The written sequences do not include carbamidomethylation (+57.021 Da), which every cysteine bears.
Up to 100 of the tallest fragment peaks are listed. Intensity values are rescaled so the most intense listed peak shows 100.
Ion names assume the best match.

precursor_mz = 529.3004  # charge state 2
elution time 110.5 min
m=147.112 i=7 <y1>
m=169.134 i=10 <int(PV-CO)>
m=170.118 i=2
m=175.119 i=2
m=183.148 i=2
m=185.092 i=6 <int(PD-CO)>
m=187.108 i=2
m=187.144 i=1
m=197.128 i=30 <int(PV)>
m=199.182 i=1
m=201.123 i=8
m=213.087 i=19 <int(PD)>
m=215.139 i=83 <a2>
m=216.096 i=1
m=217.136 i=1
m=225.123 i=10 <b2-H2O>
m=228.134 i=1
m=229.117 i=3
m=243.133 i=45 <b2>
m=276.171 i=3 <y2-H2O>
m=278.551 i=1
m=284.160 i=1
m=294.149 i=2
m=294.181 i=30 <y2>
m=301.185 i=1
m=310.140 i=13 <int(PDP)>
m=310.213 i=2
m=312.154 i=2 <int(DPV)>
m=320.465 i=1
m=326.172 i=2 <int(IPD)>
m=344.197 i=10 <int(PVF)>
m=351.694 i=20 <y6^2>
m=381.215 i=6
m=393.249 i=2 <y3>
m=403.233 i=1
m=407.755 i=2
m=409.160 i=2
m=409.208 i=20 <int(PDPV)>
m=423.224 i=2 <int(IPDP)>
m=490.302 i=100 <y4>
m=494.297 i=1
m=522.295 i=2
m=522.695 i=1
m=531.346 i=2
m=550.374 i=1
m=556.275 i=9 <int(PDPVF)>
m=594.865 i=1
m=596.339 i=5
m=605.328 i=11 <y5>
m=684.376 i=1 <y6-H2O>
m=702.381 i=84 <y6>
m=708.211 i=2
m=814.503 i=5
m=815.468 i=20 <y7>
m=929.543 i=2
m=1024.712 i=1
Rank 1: EIIPDPVFK (99%)
Modifications: none; Mass error: +0.7 ppm; Intensity explained: 89%; Cleavages seen: 7 of 8; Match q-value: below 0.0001; Protein's organism: Bdellovibrio bacteriovorus; Measured neutral mass: 1056.586 Da; Residues whose order the peaks leave open: E1-I2

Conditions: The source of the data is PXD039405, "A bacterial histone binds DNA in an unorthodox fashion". Experimental condition: organism: Bdellovibrio bacteriovorus; material: cells; extract: whole cell extract; method: Q Exactive, HCD, 120 min gradient. Protease for the digest: trypsin. Fragmentation used: HCD.